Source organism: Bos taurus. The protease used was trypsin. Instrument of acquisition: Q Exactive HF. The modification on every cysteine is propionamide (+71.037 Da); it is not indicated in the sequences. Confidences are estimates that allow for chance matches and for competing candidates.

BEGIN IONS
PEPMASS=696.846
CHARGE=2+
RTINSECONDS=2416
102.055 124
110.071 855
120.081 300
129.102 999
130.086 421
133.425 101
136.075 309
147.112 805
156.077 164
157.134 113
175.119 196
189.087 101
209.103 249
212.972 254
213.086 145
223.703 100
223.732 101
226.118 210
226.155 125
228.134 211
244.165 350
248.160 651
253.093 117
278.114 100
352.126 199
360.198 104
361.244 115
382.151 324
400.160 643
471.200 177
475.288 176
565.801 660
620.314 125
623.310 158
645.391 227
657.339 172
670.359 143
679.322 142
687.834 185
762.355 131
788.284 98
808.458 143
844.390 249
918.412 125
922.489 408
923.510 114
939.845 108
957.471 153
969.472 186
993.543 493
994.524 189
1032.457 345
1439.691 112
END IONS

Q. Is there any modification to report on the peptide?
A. No, none.

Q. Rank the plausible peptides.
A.
1. FDHANYGLNITK (99%)

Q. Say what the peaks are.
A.
mz,ion
147.112,y1
248.160,y2
361.244,y3
475.288,y4
645.391,y6
808.458,y7
922.489,y8
993.543,y9
565.801,y10++
623.310,y11++
400.160,b3
471.200,b4
918.412,b8
1032.457,b9
129.102,y1-H2O
130.086,y1-NH3
382.151,b3-H2O
687.834,parent-H2O++
209.103,int HA
228.134,int LN
253.093,int DH
278.114,int NY
110.071,Imm-H
120.081,Imm-F
136.075,Imm-Y

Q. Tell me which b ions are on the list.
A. b3, b4, b8 and b9.

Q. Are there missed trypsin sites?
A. Missed cleavages: none.

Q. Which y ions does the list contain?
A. y1, y2, y3, y4, y6, y7, y8, y9, y10 and y11.

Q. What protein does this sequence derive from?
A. Flavin-containing monooxygenase (FMO4, G5E5J8), residues 264 to 275.